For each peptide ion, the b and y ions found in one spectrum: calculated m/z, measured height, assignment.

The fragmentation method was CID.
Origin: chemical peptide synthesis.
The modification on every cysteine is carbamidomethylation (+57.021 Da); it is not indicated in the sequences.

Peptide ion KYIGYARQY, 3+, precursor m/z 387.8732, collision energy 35
m/z 182.081 intensidad 1765 [y1];
m/z 203.128 intensidad 14 [b3(2+)];
m/z 231.639 intensidad 187 [b4(2+)];
m/z 233.624 intensidad 134 [y3(2+)];
m/z 269.143 intensidad 1962 [y4(2+)];
m/z 292.166 intensidad 130 [b2];
m/z 310.140 intensidad 287 [y2];
m/z 313.171 intensidad 1145 [b5(2+)];
m/z 348.689 intensidad 2927 [b6(2+)];
m/z 350.674 intensidad 1107 [y5(2+)];
m/z 379.185 intensidad 1908 [y6(2+)];
m/z 405.250 intensidad 456 [b3];
m/z 426.740 intensidad 1213 [b7(2+)];
m/z 435.727 intensidad 95 [y7(2+)];
m/z 462.271 intensidad 5425 [b4];
m/z 466.241 intensidad 3621 [y3];
m/z 490.769 intensidad 10000 [b8(2+)];
m/z 517.259 intensidad 90 [y8(2+)];
m/z 537.278 intensidad 4255 [y4];
m/z 625.334 intensidad 3152 [b5];
m/z 696.372 intensidad 68 [b6];
m/z 700.341 intensidad 228 [y5];
m/z 757.363 intensidad 13 [y6];
m/z 852.473 intensidad 19 [b7]

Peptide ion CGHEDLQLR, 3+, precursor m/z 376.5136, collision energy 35
m/z 144.605 intensidad 226 [y2(2+)];
m/z 175.119 intensidad 2047 [y1];
m/z 178.063 intensidad 138 [b3(2+)];
m/z 208.634 intensidad 643 [y3(2+)];
m/z 218.059 intensidad 291 [b2];
m/z 242.584 intensidad 1036 [b4(2+)];
m/z 265.176 intensidad 795 [y4(2+)];
m/z 288.203 intensidad 10000 [y2];
m/z 300.098 intensidad 3401 [b5(2+)];
m/z 322.690 intensidad 517 [y5(2+)];
m/z 355.118 intensidad 2876 [b3];
m/z 356.640 intensidad 3547 [b6(2+)];
m/z 387.211 intensidad 407 [y6(2+)];
m/z 416.262 intensidad 8096 [y3];
m/z 420.669 intensidad 2052 [b7(2+)];
m/z 455.741 intensidad 349 [y7(2+)];
m/z 484.161 intensidad 773 [b4];
m/z 484.251 intensidad 773 [y8(2+)];
m/z 529.346 intensidad 1932 [y4];
m/z 599.188 intensidad 2384 [b5];
m/z 644.373 intensidad 456 [y5];
m/z 712.272 intensidad 1423 [b6];
m/z 773.415 intensidad 78 [y6];
m/z 840.331 intensidad 265 [b7]

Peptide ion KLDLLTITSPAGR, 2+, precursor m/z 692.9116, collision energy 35
m/z 232.140 intensidad 77 [y2];
m/z 242.186 intensidad 296 [b2];
m/z 294.659 intensidad 130 [y6(2+)];
m/z 303.178 intensidad 94 [y3];
m/z 351.201 intensidad 21 [y7(2+)];
m/z 357.213 intensidad 1118 [b3];
m/z 399.260 intensidad 117 [b7(2+)];
m/z 400.230 intensidad 1781 [y4];
m/z 449.784 intensidad 64 [b8(2+)];
m/z 458.267 intensidad 143 [y9(2+)];
m/z 470.297 intensidad 1056 [b4];
m/z 487.262 intensidad 3081 [y5];
m/z 493.300 intensidad 67 [b9(2+)];
m/z 572.322 intensidad 57 [y11(2+)];
m/z 577.345 intensidad 107 [b11(2+)];
m/z 583.381 intensidad 3096 [b5];
m/z 588.310 intensidad 6904 [y6];
m/z 684.429 intensidad 4565 [b6];
m/z 701.394 intensidad 3191 [y7];
m/z 797.513 intensidad 2668 [b7];
m/z 802.442 intensidad 10000 [y8];
m/z 898.561 intensidad 1553 [b8];
m/z 915.526 intensidad 4014 [y9];
m/z 985.593 intensidad 974 [b9];
m/z 1028.610 intensidad 2197 [y10];
m/z 1082.646 intensidad 75 [b10];
m/z 1143.637 intensidad 2678 [y11];
m/z 1153.683 intensidad 59 [b11];
m/z 1210.704 intensidad 160 [b12];
m/z 1256.721 intensidad 1249 [y12]

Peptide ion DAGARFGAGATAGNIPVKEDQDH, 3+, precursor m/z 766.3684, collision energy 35
m/z 236.119 intensidad 119 [b5(2+)];
m/z 244.093 intensidad 96 [b3];
m/z 271.104 intensidad 312 [y2];
m/z 322.120 intensidad 36 [y5(2+)];
m/z 338.164 intensidad 67 [b7(2+)];
m/z 386.167 intensidad 309 [y6(2+)];
m/z 399.162 intensidad 443 [y3];
m/z 402.193 intensidad 76 [b9(2+)];
m/z 435.701 intensidad 38 [y7(2+)];
m/z 437.712 intensidad 211 [b10(2+)];
m/z 471.231 intensidad 433 [b5];
m/z 484.228 intensidad 1982 [y8(2+)];
m/z 488.236 intensidad 361 [b11(2+)];
m/z 514.189 intensidad 1213 [y4];
m/z 523.754 intensidad 353 [b12(2+)];
m/z 540.770 intensidad 92 [y9(2+)];
m/z 552.265 intensidad 550 [b13(2+)];
m/z 597.791 intensidad 389 [y10(2+)];
m/z 609.286 intensidad 1265 [b14(2+)];
m/z 618.299 intensidad 1481 [b6];
m/z 626.302 intensidad 676 [y11(2+)];
m/z 643.232 intensidad 963 [y5];
m/z 661.820 intensidad 308 [y12(2+)];
m/z 665.829 intensidad 2522 [b15(2+)];
m/z 675.321 intensidad 487 [b7];
m/z 712.344 intensidad 265 [y13(2+)];
m/z 714.355 intensidad 244 [b16(2+)];
m/z 746.358 intensidad 863 [b8];
m/z 771.327 intensidad 528 [y6];
m/z 776.374 intensidad 139 [y15(2+)];
m/z 803.379 intensidad 366 [b9];
m/z 811.892 intensidad 393 [y16(2+)];
m/z 827.937 intensidad 219 [b18(2+)];
m/z 840.403 intensidad 1965 [y17(2+)];
m/z 870.395 intensidad 366 [y7];
m/z 874.417 intensidad 1555 [b10];
m/z 892.458 intensidad 916 [b19(2+)];
m/z 913.937 intensidad 414 [y18(2+)];
m/z 949.971 intensidad 3584 [b20(2+)];
m/z 967.448 intensidad 10000 [y8];
m/z 975.464 intensidad 1147 [b11];
m/z 1014.001 intensidad 1390 [b21(2+)];
m/z 1027.506 intensidad 163 [y20(2+)];
m/z 1046.501 intensidad 740 [b12];
m/z 1071.514 intensidad 6089 [b22(2+)];
m/z 1080.532 intensidad 796 [y9];
m/z 1091.535 intensidad 43 [y22(2+)];
m/z 1103.523 intensidad 891 [b13];
m/z 1194.575 intensidad 108 [y10];
m/z 1217.566 intensidad 2108 [b14];
m/z 1251.596 intensidad 407 [y11];
m/z 1322.634 intensidad 83 [y12];
m/z 1330.650 intensidad 2007 [b15];
m/z 1526.771 intensidad 175 [b17];
m/z 1783.909 intensidad 22 [b19]

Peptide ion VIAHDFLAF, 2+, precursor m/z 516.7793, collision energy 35
m/z 166.086 intensidad 3564 [y1];
m/z 213.160 intensidad 209 [b2];
m/z 237.123 intensidad 2383 [y2];
m/z 268.645 intensidad 3 [b5(2+)];
m/z 284.197 intensidad 30 [b3];
m/z 342.179 intensidad 6 [b6(2+)];
m/z 350.207 intensidad 213 [y3];
m/z 375.184 intensidad 15 [y6(2+)];
m/z 398.721 intensidad 151 [b7(2+)];
m/z 421.256 intensidad 424 [b4];
m/z 434.240 intensidad 2023 [b8(2+)];
m/z 467.245 intensidad 16 [y8(2+)];
m/z 497.276 intensidad 45 [y4];
m/z 536.283 intensidad 89 [b5];
m/z 612.303 intensidad 31 [y5];
m/z 683.351 intensidad 535 [b6];
m/z 749.362 intensidad 37 [y6];
m/z 796.435 intensidad 4307 [b7];
m/z 820.399 intensidad 762 [y7];
m/z 867.472 intensidad 10000 [b8];
m/z 933.483 intensidad 34 [y8]

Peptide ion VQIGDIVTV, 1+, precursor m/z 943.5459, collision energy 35
m/z 318.202 intensidad 136 [y3];
m/z 341.218 intensidad 226 [b3];
m/z 398.240 intensidad 133 [b4];
m/z 431.286 intensidad 86 [y4];
m/z 513.267 intensidad 959 [b5];
m/z 546.313 intensidad 82 [y5];
m/z 603.335 intensidad 120 [y6];
m/z 626.351 intensidad 4299 [b6];
m/z 716.419 intensidad 2207 [y7];
m/z 725.419 intensidad 10000 [b7];
m/z 826.467 intensidad 6992 [b8];
m/z 844.477 intensidad 827 [y8]